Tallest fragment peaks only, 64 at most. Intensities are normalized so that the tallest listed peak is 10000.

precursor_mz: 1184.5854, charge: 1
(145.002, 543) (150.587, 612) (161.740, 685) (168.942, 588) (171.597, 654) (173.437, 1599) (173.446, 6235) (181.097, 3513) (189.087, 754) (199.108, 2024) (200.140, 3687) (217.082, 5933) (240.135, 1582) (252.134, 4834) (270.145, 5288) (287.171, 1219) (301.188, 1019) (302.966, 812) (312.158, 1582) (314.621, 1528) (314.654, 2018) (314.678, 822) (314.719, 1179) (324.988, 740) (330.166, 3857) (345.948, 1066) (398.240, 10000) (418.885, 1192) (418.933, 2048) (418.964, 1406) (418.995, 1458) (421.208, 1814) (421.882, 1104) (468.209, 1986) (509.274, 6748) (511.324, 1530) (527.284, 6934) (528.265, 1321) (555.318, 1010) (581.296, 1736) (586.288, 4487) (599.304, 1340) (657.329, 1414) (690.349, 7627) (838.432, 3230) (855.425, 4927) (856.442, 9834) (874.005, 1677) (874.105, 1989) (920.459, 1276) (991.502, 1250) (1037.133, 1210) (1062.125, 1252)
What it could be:
1. SELPTAKEYF | 99%
Mods: none
Chemical formula: C55H81N11O18
Monoisotopic mass: 1183.5761 Da
Precursor error: +1.7 ppm
Matched intensity: 56%
Backbone bonds with an ion: 5 of 9
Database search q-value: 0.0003
Annotated peaks: 586.288 -> y4; 657.329 -> y5; 855.425 -> y7; 217.082 -> b2; 330.166 -> b3; 528.265 -> b5; 599.304 -> b6; 856.442 -> b8; 581.296 -> b6-H2O; 838.432 -> b8-H2O; 189.087 -> a2; 252.134 -> int(PTA-H2O); 270.145 -> int(PTA); 301.188 -> int(TAK); 398.240 -> int(PTAK); 421.208 -> int(KEY); 527.284 -> int(PTAKE); 690.349 -> int(PTAKEY)

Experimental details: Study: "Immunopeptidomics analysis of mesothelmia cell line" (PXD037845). The sample was obtained from Homo sapiens. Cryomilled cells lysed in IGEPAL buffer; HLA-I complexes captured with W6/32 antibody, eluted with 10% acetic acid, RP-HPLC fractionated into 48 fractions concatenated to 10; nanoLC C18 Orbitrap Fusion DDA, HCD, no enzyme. No enzymatic digestion preceded the measurement of these peptides. MS/MS acquired on Orbitrap Fusion.